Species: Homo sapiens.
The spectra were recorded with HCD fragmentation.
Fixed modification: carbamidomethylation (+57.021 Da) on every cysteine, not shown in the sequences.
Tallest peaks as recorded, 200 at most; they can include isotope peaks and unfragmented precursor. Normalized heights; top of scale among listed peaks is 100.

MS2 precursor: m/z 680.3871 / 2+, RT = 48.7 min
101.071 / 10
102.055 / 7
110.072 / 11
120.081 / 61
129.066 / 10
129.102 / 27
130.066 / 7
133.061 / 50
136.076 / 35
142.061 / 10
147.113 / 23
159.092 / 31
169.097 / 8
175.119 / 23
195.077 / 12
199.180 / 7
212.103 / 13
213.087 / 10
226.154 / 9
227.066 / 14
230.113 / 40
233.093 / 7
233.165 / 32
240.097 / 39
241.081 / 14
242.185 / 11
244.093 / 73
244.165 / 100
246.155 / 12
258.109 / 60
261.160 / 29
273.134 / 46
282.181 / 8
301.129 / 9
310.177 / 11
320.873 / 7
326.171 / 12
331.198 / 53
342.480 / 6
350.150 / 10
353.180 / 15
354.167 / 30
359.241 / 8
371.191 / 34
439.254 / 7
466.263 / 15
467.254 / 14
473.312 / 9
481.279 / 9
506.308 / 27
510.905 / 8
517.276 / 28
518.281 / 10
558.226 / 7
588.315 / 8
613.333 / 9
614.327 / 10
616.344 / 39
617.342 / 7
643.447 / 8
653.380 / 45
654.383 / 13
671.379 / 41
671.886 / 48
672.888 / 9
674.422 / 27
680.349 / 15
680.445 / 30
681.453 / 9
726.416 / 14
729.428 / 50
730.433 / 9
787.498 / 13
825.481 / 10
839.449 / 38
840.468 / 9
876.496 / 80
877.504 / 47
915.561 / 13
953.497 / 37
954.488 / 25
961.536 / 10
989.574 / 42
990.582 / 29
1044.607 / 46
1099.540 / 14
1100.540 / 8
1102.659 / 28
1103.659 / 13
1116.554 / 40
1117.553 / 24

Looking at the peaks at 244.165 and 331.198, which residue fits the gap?
Spacing 87.033 -> serine (S), residue mass 87.032.

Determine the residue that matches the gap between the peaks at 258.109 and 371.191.
They sit 113.082 apart, and that matches leucine or isoleucine (L/I) (residue mass 113.084).

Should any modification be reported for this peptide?
Nope.

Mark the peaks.
244.165 [y2]; 876.496 [y7]; 120.081 [immonium F]; 258.109 [b2]; 331.198 [y3]; 729.428 [y6]; 671.886 [p-H2O^2 isotope]; 877.504 [y7 isotope]; 989.574 [y8]; 671.379 [p-H2O^2]; 230.113 [a2]; 616.344 [y5]; 240.097 [b2-H2O]; 371.191 [b3]; 233.165 [internal-IF-CO]; 159.092 [immonium W]; 354.167 [b3-NH3]; 261.160 [internal-IF]; 990.582 [y8 isotope]; 517.276 [y4]; 1102.659 [y9]; 129.102 [y1-H2O]; 147.113 [y1]; 353.180 [b3-H2O]; 466.263 [b4-H2O]; 241.081 [b2-NH3]; 726.416 [b6-H2O]; 467.254 [b4-NH3]; 1103.659 [y9 isotope]; 825.481 [b7-H2O]; 518.281 [y4 isotope]; 101.071 [a1]; 613.333 [b5-H2O]; 473.312 [internal-IFLV]; 226.154 [y2-H2O]; 730.433 [y6 isotope]; 617.342 [y5 isotope]; 102.055 [immonium E]

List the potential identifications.
QEIIFLVWSPK (99%)
Likely also present: DQYNWFFLAR (2+, m/z 680.33): 175.119 [y1]; 244.093 [b2]; 246.155 [y2]; 359.241 [y3]; 506.308 [y4]; 653.380 [y5]; 953.497 [y7]; 1116.554 [y8]